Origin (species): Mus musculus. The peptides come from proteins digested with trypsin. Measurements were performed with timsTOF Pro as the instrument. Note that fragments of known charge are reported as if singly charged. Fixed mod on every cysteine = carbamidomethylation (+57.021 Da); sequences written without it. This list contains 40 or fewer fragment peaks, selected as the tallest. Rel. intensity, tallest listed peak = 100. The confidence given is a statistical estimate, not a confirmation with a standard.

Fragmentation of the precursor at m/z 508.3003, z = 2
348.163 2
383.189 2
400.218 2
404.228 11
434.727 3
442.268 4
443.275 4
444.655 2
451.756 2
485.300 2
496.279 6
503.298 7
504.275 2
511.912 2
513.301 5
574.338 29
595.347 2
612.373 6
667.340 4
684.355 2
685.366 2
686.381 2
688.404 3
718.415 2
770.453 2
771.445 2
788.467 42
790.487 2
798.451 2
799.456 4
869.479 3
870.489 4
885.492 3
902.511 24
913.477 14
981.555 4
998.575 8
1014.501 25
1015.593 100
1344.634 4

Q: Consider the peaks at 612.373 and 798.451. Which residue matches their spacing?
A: The interval measures 186.078 and matches tryptophan (W), residue mass 186.079.

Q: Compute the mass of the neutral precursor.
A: Taking the proton mass 1.00728 off the m/z and then multiplying by 2 gives 1014.586 Da.

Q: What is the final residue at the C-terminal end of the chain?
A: Lysine, written K.

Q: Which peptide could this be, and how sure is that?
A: {"LNK(hib)AVWAK": "high, 90%"}

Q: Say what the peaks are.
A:
internal-NK(hib)A	400.218
y3	404.228
b3	442.268
y7 2+	451.756
b4-NH3	496.279
y4	503.298
b4	513.301
y5	574.338
b5-NH3	595.347
b5	612.373
a6	770.453
y6-NH3	771.445
y6	788.467
b6	798.451
b7	869.479
y7-NH3	885.492
y7	902.511
precursor	1015.593

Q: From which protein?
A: Large ribosomal subunit protein eL31 (Rpl31, P62900), residues 68 to 75.

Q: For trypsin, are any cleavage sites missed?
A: No, none.